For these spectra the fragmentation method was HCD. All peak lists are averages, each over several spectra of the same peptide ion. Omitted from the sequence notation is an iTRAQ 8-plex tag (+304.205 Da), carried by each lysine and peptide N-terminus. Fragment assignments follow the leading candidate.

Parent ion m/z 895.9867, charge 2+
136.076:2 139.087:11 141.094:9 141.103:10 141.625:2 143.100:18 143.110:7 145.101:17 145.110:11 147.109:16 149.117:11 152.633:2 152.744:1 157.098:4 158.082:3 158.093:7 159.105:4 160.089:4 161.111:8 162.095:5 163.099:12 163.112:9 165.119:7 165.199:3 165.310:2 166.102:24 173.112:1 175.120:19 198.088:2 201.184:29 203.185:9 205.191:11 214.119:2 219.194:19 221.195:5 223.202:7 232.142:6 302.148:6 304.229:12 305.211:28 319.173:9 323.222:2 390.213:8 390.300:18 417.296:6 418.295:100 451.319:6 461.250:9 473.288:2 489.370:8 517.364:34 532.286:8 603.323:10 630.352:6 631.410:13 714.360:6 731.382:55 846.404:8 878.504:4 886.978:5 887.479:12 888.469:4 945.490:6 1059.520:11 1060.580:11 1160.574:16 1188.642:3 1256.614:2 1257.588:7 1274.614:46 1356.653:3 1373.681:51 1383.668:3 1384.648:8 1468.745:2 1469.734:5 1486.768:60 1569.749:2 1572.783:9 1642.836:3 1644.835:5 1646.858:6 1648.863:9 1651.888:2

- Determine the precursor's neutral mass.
  First m/z − 1.00728, then × 2: 1789.959 Da.

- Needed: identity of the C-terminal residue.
  Arginine, i.e. R.

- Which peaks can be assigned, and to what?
  y1	175.120
y2	232.142
y3	319.173
y4	390.213
y5	461.250
y6	532.286
y7	603.323
y8	731.382
y9	846.404
y10	945.490
y11	1059.520
y12	1160.574
y13	1274.614
y14	1373.681
b1	418.295
b2	517.364
b3	631.410
b7	1060.580
b8	1188.642
y1-NH3	158.093
y3-NH3	302.148
y8-NH3	714.360
y13-H2O	1256.614
y13-NH3	1257.588
y14-NH3	1356.653
a1	390.300
a2	489.370
precursor-H2O²⁺	886.978
precursor-NH3²⁺	887.479
internal-VN	214.119
tag ion	305.211

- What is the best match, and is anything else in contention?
  LVNTNVDQAAAASGR - 0.99

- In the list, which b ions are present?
  b1, b2, b3, b7 and b8.

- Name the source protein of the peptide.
  Protein translocase subunit SecD (secD, P0AG90), residues 283 to 297.

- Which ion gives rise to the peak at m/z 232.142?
  Assignment for m/z 232.142: y2, i.e. the last 2 residues (GR), charge 1+.

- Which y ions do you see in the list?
  y1, y2, y3, y4, y5, y6, y7, y8, y9, y10, y11, y12, y13 and y14.